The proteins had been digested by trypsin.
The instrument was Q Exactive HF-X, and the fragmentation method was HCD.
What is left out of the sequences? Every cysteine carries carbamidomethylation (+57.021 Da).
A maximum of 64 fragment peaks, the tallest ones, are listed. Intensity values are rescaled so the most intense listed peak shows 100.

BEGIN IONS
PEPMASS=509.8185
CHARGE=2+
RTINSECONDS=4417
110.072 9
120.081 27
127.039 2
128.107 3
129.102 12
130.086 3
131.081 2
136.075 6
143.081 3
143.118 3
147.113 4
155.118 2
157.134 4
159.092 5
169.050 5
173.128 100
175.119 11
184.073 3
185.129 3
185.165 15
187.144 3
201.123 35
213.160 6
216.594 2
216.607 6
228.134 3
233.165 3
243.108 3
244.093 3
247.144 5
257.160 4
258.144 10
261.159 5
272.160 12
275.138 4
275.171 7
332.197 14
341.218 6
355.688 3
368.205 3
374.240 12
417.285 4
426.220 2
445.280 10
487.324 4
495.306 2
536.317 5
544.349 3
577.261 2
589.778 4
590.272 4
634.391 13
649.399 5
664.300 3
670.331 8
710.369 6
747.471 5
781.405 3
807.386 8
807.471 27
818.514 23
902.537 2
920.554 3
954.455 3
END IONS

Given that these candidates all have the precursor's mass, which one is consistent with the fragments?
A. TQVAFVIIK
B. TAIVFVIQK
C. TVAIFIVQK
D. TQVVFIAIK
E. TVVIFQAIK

Answer: C

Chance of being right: 0.99
Fragment assignments:
mz,ion
120.08,imm F
129.10,y(1)-H2O
130.09,y(1)-NH3
147.11,y(1)
157.13,internal AI-CO
173.13,a(2)
185.13,internal AI
185.17,internal IV-CO
201.12,b(2)
213.16,internal IV
228.13,internal VQ
233.17,internal IF-CO
257.16,y(2)-H2O
258.14,y(2)-NH3
261.16,internal IF
272.16,b(3)
275.17,y(2)
332.20,internal AIF
341.22,internal IVQ
374.24,y(3)
445.28,internal AIFI
487.32,y(4)
634.39,y(5)
747.47,y(6)
818.51,y(7)